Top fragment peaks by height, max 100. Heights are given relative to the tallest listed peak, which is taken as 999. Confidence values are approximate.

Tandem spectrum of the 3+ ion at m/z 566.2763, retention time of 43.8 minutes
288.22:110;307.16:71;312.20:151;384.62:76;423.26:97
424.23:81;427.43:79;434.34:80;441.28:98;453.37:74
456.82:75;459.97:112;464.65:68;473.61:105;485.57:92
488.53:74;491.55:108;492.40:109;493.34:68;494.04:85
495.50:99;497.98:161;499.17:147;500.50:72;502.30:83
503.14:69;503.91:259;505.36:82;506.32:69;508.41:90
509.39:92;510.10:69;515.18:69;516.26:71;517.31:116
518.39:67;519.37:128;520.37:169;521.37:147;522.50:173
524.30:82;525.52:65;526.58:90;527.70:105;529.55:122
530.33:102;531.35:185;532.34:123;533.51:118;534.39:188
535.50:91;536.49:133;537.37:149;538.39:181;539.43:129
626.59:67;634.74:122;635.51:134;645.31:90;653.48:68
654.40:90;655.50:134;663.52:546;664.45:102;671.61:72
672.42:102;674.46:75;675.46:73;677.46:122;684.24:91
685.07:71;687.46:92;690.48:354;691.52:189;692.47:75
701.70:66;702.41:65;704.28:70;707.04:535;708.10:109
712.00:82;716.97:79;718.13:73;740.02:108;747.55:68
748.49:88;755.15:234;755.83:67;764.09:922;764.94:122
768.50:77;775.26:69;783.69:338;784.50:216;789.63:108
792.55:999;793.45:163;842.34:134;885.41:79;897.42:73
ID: LGNSGEELELVEDHR (prob. 0.99)
Mods: none
Error: +0.4 ppm
Explained intensity: 25%
Backbone bonds with an ion: 8 of 14
Protein match: methionine--tRNA ligase (TCDM_05606, V5DEM3)
Position in protein: 481-495
Protein's organism: Trypanosoma cruzi
Peak identities: 792.55 [y14++], 764.09 [y13++], 663.52 [y11++], 707.04 [y12++], 312.20 [y2+], 634.74 [y10++], 768.50 [y6+], 897.42 [y7+]

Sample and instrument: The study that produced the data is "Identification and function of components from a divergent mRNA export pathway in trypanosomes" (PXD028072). This one is from Trypanosoma cruzi Dm28c. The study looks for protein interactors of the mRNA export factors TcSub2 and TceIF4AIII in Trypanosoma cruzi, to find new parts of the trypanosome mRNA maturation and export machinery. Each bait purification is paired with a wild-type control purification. The sample: strain: Dm28c; genotype: wild type. Cleavage enzyme: trypsin. Acquired on LTQ Orbitrap XL ETD. Fragments were measured at unit resolution, so match them within 0.5 m/z.